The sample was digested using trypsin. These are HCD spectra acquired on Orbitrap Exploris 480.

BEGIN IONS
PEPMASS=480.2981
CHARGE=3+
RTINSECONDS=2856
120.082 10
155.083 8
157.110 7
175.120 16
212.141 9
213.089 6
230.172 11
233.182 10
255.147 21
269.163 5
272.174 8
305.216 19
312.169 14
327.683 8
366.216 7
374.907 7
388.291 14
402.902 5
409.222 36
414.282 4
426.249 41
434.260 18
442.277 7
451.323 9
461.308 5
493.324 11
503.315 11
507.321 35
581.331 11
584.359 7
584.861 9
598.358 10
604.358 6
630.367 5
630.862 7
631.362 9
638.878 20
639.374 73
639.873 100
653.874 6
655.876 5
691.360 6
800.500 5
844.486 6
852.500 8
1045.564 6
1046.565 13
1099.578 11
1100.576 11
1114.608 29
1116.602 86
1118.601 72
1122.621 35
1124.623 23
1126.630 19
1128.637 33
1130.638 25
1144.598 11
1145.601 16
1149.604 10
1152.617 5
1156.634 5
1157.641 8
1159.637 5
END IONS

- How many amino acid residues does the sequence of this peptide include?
  The peptide is 7 residues long.

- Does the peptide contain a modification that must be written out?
  Yes, list a TMTpro tag on the N-terminus and a TMTpro tag on K3.

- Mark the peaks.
  imm(F) at 120.082, y1-H2O at 157.110, y1 at 175.120, y2-NH3 at 255.147, y2 at 272.174, cleaved tag at 305.216, y3-NH3 at 312.169, y4-NH3 at 409.222, y4 at 426.249, b1 at 434.260, y6^2 at 503.315, b3^2 at 507.321, b2 at 581.331, b5^2 at 584.359, b5^2 isotope at 584.861

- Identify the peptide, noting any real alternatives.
  [TMTpro]-EFK[TMTpro]PGPR
Confidence in the match: 98%

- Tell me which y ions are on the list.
  y1, y2, y4 and y6.

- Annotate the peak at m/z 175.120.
  The ion at m/z 175.120 is y1, corresponding to the last residue (R), charge 1+.

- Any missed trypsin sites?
  Count: 0.